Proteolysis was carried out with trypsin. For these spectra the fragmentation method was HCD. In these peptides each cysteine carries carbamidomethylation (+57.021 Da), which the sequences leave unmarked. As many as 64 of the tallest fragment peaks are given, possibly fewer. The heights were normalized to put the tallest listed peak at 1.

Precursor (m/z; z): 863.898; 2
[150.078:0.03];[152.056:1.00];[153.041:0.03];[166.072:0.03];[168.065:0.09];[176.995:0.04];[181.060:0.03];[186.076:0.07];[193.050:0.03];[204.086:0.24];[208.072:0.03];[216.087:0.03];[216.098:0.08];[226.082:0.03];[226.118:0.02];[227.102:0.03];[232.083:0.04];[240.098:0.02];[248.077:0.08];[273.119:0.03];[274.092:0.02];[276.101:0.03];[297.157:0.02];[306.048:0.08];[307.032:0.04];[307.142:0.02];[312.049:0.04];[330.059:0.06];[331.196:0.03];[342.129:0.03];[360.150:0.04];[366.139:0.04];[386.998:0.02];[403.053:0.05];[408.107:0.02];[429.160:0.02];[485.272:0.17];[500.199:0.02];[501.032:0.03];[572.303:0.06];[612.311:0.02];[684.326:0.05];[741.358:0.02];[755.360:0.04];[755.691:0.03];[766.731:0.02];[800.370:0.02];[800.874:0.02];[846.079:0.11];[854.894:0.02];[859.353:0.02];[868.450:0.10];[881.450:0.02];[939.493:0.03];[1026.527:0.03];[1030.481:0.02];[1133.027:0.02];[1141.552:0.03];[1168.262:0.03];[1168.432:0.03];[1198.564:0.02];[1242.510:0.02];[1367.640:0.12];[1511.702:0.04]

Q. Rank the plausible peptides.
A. SQGSPEDSAPQASPGPSK (0.99)

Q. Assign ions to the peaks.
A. y(3)+ 331.196 | y(5)+ 485.272 | y(6)+ 572.303 | y(9)+ 868.450 | y(10)+ 939.493 | y(11)+ 1026.527 | y(12)+ 1141.552 | y(14)+ 1367.640 | y(14)++ 684.326 | y(16)+ 1511.702 | b(2)+ 216.098 | b(3)+ 273.119 | b(4)+ 360.150 | b(9)+ 859.353 | b(13)+ 1242.510 | precursor-H2O++ 854.894 | int APQ 297.157 | int PED 342.129 | int SPED 429.160 | int PEDSA 500.199

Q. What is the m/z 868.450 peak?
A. The peak at m/z 868.450 is the ion y(9)+, which here means the last 9 residues (PQASPGPSK), charge 1+.